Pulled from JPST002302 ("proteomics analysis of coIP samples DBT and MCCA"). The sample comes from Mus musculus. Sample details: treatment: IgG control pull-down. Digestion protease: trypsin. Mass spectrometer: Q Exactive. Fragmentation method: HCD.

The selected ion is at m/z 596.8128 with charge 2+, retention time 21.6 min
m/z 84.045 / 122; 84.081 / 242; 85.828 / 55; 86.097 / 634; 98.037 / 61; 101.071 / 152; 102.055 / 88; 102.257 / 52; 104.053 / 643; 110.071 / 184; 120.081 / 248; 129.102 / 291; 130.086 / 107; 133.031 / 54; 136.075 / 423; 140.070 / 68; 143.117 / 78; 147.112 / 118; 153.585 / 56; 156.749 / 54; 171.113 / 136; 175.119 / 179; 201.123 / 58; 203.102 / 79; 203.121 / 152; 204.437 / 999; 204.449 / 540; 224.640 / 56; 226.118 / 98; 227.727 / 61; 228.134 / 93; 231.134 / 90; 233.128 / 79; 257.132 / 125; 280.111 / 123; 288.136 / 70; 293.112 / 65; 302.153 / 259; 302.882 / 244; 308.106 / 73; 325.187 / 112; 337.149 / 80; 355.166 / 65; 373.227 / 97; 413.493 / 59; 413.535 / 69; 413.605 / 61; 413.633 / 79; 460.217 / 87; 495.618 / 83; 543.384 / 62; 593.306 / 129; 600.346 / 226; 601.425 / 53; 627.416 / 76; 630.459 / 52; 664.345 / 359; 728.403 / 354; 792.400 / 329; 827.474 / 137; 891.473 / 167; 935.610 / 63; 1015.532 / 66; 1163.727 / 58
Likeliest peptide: LGMVQAIM(ox)SAR (prob. 99%)
Mods: oxidation on M8
Monoisotopic mass: 1191.6104 Da
Bonds covered: 6 of 10
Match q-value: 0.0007
Neutral mass: 1191.611 Da
Peak annotations:
m/z 84.045 / 122 <imm. Q-NH3>; 84.081 / 242 <none>; 85.828 / 55 <none>; 86.097 / 634 <imm. L/I>; 98.037 / 61 <none>; 101.071 / 152 <imm. Q>; 102.055 / 88 <none>; 102.257 / 52 <none>; 104.053 / 643 <imm. M>; 110.071 / 184 <none>; 120.081 / 248 <none>; 129.102 / 291 <none>; 130.086 / 107 <none>; 133.031 / 54 <none>; 136.075 / 423 <none>; 140.070 / 68 <none>; 143.117 / 78 <a2>; 147.112 / 118 <none>; 153.585 / 56 <none>; 156.749 / 54 <none>; 171.113 / 136 <b2>; 175.119 / 179 <y1>; 201.123 / 58 <none>; 203.102 / 79 <none>; 203.121 / 152 <none>; 204.437 / 999 <none>; 204.449 / 540 <none>; 224.640 / 56 <none>; 226.118 / 98 <none>; 227.727 / 61 <none>; 228.134 / 93 <none>; 231.134 / 90 <none>; 233.128 / 79 <none>; 257.132 / 125 <none>; 280.111 / 123 <none>; 288.136 / 70 <internal-GMV>; 293.112 / 65 <none>; 302.153 / 259 <b3>; 302.882 / 244 <none>; 308.106 / 73 <none>; 325.187 / 112 <none>; 337.149 / 80 <none>; 355.166 / 65 <none>; 373.227 / 97 <none>; 413.493 / 59 <none>; 413.535 / 69 <none>; 413.605 / 61 <none>; 413.633 / 79 <none>; 460.217 / 87 <none>; 495.618 / 83 <none>; 543.384 / 62 <none>; 593.306 / 129 <y5>; 600.346 / 226 <y6-CH4SO>; 601.425 / 53 <none>; 627.416 / 76 <none>; 630.459 / 52 <none>; 664.345 / 359 <y6>; 728.403 / 354 <y7-CH4SO>; 792.400 / 329 <y7>; 827.474 / 137 <y8-CH4SO>; 891.473 / 167 <y8>; 935.610 / 63 <none>; 1015.532 / 66 <y10-CH4SO>; 1163.727 / 58 <none>